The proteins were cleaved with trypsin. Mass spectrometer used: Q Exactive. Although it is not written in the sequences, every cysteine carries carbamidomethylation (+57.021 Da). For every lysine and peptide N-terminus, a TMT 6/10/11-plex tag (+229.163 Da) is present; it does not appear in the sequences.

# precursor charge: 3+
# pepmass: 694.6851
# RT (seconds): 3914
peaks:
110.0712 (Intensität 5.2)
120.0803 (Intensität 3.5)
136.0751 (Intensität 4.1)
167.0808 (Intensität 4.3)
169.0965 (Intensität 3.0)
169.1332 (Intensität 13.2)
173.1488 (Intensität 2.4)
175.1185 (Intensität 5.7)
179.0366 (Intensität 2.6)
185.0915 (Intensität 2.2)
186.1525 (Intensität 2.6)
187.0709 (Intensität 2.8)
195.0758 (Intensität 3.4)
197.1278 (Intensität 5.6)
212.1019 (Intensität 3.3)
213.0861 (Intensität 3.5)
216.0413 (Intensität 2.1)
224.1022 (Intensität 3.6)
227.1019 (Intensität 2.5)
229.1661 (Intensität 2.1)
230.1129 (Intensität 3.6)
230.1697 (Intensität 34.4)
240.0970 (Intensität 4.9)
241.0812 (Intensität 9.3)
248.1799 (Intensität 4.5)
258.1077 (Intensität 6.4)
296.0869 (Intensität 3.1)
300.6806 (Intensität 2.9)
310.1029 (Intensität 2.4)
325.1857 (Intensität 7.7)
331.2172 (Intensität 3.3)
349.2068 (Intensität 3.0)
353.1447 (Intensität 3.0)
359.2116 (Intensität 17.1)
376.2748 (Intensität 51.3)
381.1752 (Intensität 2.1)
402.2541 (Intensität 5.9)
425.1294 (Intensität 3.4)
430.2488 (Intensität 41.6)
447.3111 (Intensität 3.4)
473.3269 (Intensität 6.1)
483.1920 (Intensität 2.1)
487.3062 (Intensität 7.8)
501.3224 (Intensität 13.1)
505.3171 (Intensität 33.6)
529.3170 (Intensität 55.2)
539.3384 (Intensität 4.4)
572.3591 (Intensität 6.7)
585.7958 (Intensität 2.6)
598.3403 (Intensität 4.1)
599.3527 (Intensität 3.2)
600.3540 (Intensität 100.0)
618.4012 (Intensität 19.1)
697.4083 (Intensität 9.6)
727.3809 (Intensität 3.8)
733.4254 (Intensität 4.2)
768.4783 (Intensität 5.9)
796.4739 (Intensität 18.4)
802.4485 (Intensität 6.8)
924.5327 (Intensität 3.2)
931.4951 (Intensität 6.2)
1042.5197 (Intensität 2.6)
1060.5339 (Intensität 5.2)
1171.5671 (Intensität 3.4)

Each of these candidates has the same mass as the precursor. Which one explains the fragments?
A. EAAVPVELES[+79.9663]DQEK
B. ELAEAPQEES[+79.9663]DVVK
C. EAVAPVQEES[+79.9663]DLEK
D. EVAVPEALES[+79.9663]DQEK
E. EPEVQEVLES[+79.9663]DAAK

EAVAPVQEES[+79.9663]DLEK, candidate C.

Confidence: 99%
What each peak is:
internal AP: 169.0965
internal PV-CO: 169.1332
internal PV: 197.1278
internal QE-CO: 230.1129
cleaved tag: 230.1697
internal QE-H2O: 240.0970
internal QE: 258.1077
internal PVQ: 325.1857
a1: 331.2172
b1: 359.2116
y1: 376.2748
a2: 402.2541
b2: 430.2488
y2-H2O: 487.3062
a3: 501.3224
y2: 505.3171
b3: 529.3170
a4: 572.3591
b4: 600.3540
y3: 618.4012
b5: 697.4083
y4: 733.4254
a6: 768.4783
b6: 796.4739
y5-H3PO4: 802.4485
b7: 924.5327
y6-H3PO4: 931.4951
y7-H3PO4: 1060.5339